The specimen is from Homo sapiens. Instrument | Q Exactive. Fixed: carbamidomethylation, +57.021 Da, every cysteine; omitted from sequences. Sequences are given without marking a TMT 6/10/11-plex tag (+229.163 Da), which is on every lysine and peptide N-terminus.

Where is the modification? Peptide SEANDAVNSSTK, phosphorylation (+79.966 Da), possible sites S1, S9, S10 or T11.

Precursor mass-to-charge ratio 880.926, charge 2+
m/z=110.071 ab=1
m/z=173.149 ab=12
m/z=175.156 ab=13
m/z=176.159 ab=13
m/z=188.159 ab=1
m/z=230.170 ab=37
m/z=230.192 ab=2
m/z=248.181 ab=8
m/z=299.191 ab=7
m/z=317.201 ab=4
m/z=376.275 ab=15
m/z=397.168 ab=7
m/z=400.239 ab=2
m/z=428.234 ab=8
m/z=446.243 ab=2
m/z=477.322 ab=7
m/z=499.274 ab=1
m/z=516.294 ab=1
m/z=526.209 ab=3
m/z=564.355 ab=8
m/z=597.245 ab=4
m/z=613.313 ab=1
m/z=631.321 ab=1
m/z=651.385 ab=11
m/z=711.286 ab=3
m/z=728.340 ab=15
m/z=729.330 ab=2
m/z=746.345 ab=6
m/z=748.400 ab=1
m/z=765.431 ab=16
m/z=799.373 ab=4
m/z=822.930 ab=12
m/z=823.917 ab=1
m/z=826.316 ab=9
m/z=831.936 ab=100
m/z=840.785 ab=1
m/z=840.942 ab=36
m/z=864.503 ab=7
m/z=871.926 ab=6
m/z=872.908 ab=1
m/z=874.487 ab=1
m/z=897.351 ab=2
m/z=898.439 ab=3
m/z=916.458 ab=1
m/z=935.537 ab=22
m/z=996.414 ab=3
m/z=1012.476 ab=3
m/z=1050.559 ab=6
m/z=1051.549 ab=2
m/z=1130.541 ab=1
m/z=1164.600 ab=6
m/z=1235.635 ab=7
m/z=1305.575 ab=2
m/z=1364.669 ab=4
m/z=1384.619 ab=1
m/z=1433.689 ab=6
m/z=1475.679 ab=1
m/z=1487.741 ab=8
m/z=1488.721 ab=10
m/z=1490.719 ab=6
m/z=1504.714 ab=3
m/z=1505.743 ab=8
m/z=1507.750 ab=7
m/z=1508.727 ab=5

For y4 at 651.385, y5 at 765.431 and y7 at 935.537, S1 gives a match and placement on S9 gives none. A fit to y4 at 651.385, y5 at 765.431 and y7 at 935.537 is obtained with S1 and not with S10. Take y4 at 651.385, y5 at 765.431 and y7 at 935.537: this evidence fits S1 and not T11. S1 carries the modification: S[Phospho]EANDAVNSSTK.

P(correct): 99%
Peak labels: 230.170 is intact tag; 376.275 is y1; 397.168 is b1; 428.234 is b2-H3PO4; 477.322 is y2; 499.274 is b3-H3PO4; 526.209 is b2; 564.355 is y3; 597.245 is b3; 613.313 is b4-H3PO4; 651.385 is y4; 711.286 is b4; 728.340 is b5-H3PO4; 748.400 is y5-NH3; 765.431 is y5; 799.373 is b6-H3PO4; 826.316 is b5; 831.936 is p-H3PO4(2+); 864.503 is y6; 871.926 is p-H2O(2+); 897.351 is b6; 898.439 is b7-H3PO4; 935.537 is y7; 996.414 is b7; 1012.476 is b8-H3PO4; 1050.559 is y8; 1051.549 is y8 isotope; 1164.600 is y9; 1235.635 is y10; 1364.669 is y11